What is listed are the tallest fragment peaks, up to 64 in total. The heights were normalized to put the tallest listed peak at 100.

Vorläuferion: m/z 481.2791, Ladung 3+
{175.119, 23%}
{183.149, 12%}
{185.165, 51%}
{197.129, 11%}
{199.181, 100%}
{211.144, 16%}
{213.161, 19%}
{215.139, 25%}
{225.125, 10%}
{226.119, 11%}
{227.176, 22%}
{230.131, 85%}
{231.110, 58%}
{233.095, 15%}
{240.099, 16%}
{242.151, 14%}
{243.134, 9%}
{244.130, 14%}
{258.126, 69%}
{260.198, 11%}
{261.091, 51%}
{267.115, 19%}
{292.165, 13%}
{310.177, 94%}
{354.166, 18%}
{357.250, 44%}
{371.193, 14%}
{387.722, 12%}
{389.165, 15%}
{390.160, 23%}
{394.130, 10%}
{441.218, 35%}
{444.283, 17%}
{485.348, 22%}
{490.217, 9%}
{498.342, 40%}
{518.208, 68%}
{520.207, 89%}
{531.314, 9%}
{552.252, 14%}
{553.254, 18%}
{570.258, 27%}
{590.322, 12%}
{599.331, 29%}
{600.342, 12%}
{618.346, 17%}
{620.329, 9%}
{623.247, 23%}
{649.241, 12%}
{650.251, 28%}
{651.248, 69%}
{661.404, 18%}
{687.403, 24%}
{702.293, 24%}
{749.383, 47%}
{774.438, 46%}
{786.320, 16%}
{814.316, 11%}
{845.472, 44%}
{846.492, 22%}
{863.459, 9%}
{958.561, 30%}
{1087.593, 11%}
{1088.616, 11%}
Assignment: LLQELASSDKPLK
How sure: very high, 99%
Mods: none
Chemical formula: C64H112N16O21
Monoisotopic mass: 1440.8188 Da
Precursor mass error: -2.3 ppm
Matched intensity: 23%
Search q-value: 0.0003
Species: Bombyx mori
Fragment assignments: {"199.181": "a2", "227.176": "b2", "260.198": "y2", "357.250": "y3", "371.193": "internal-LQE", "387.722": "y7^2+", "485.348": "y4", "599.331": "y11-H2O^2+", "687.403": "y6", "774.438": "y7", "845.472": "y8", "958.561": "y9", "1087.593": "y10"}
Probable co-eluting peptide: VLMSSPLSK (2+), giving b2 213.161, y4 444.283, y5 531.314, y6 618.346, y7 749.383

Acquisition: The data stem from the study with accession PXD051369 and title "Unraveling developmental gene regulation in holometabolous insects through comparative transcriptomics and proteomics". Source organism: Bombyx mori. Sample details: material: whole animal; time: pupa, day 3 post-pupation; stage: pupa. The proteins were cleaved with trypsin. Note that the data were acquired on Orbitrap Exploris 480 with HCD fragmentation.